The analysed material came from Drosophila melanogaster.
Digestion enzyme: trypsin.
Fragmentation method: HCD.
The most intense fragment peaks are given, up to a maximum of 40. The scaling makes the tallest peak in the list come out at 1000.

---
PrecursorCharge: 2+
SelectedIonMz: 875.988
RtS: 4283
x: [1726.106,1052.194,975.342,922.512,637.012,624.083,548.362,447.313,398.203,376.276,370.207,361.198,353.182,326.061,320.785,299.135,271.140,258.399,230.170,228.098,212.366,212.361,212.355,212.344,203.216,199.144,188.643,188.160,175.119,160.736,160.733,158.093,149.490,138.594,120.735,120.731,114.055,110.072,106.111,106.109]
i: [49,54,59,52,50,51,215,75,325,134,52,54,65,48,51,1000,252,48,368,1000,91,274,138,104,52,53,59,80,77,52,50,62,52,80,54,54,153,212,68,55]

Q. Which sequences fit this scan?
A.
1. (+42.01)-ANAVVVLDNGAHTAK(+229.16), probability 0.99

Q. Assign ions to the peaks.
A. {"y1": 376.276, "y2": 447.313, "y3": 548.362, "b1": 114.055, "b2": 228.098, "b3": 299.135, "b4": 398.203, "a3": 271.140, "a4": 370.207, "internal VV": 199.144, "H immonium": 110.072, "tag ion": 230.170}

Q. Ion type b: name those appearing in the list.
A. b1, b2, b3 and b4.

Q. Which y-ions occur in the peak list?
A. y1, y2 and y3.

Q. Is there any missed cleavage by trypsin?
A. Count: 0.